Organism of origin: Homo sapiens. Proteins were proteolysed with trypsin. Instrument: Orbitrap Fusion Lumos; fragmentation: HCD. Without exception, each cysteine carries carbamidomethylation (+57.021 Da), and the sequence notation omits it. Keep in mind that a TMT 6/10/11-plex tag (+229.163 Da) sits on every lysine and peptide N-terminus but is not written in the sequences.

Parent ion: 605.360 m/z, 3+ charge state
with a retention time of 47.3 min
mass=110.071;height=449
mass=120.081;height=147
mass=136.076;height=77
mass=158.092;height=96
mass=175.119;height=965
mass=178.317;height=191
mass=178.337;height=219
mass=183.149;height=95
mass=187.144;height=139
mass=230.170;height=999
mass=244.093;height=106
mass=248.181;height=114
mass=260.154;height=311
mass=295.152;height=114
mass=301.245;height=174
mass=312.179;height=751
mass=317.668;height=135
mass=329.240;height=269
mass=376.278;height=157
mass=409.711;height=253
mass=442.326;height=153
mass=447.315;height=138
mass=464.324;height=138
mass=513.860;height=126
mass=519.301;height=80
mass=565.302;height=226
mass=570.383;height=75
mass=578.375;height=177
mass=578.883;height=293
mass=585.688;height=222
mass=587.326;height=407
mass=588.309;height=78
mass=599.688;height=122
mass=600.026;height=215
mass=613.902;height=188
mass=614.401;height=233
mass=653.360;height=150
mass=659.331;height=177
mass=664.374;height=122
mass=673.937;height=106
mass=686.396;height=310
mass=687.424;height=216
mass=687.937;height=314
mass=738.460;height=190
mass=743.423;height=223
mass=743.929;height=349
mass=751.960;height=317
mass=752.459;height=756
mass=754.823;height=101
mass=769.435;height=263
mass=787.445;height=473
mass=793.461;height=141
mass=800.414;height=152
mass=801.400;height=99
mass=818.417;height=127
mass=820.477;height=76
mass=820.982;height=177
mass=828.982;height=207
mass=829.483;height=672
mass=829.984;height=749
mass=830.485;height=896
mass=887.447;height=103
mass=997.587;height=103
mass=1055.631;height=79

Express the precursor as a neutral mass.
Evaluating 3 × (m/z − 1.00728) gives 1813.058 Da.

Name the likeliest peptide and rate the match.
VIQKVEAFEHR
Probability correct: 99%

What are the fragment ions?
230.170  whole tag
175.119  y1
312.179  y2
110.071  H immonium
743.929  y10++ 13C
751.960  b9++
329.240  b1
614.401  b7++ 13C
743.423  y10++
687.424  b8++
600.026  parent-NH3+++ 13C
613.902  b7++
578.375  b6++
659.331  y5
301.245  a1
442.326  b2
120.081  F immonium
464.324  b4++
513.860  b5++
599.688  parent-NH3+++
295.152  y2-NH3
887.447  y7
158.092  y1-NH3
820.477  b10++
570.383  b3
Apparently also in the isolation window: IEDVTPIPSDSTRR, 3+, precursor 605.66. Ions: y4 519.301, b3 587.326, b4 686.396, b5 787.445, y7 818.417